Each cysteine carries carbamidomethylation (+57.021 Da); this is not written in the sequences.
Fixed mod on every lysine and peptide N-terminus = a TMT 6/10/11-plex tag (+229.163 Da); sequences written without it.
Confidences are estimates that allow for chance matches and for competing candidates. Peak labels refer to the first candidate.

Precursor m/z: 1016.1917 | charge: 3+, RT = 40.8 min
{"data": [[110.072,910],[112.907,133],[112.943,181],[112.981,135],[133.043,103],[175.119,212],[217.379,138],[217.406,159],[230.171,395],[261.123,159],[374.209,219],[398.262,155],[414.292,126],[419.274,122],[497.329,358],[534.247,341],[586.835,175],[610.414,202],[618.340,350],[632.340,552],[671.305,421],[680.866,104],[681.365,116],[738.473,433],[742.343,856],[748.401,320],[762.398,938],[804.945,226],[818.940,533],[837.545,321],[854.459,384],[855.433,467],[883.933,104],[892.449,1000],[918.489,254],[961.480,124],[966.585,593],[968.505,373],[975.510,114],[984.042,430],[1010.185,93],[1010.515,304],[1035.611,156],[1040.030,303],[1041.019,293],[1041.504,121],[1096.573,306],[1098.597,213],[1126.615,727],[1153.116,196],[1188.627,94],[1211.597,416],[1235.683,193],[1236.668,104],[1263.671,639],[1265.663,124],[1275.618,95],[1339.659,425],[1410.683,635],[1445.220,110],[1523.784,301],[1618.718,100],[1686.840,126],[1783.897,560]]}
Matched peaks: 175.119 (y1), 534.247 (y4), 671.305 (y5), 742.343 (y6), 855.433 (y7), 968.505 (y8), 1211.597 (y10), 1339.659 (y11), 1410.683 (y12), 1686.840 (y14), 1783.897 (y15), 892.449 (y15^2), 1275.618 (y21^2), 398.262 (b2), 497.329 (b3), 610.414 (b4), 738.473 (b5), 837.545 (b6), 966.585 (b7), 1126.615 (b8), 1263.671 (b9), 632.340 (b9^2), 680.866 (b10^2), 1523.784 (b11), 762.398 (b11^2), 818.940 (b12^2), 854.459 (b13^2), 918.489 (b14^2), 975.510 (b15^2), 1040.030 (b16^2), 1096.573 (b17^2), 1153.116 (b18^2), 1188.627 (b19^2), 883.933 (y15-NH3^2), 1235.683 (a9), 1010.185 (prec-H2O^3), 1010.515 (prec-NH3^3), 261.123 (internal PY), 374.209 (internal PYL), 110.072 (imm(H)), 133.043 (imm(C(cam))), 230.171 (intact tag), 681.365 (b10^2 13C)
ID: PAVLQVECHPYLAQNELIAHCQAR, confident
Modifications: only the fixed ones
Formula: C130[13C]4H213N38[15N]O38S2
Error: +1.7 ppm
Matched intensity: 81%
Cleavages seen: 20 of 23
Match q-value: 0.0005
Observed mass: 3045.553 Da

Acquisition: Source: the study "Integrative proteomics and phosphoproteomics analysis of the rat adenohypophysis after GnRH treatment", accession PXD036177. The sample material stems from Rattus norvegicus. Sample conditions: material: adenohypophysis; multiplexed conditions: negative control and GnRH (gonadorelin) treated. The digestion used trypsin. Fragmentation: HCD; instrument: Q Exactive HF.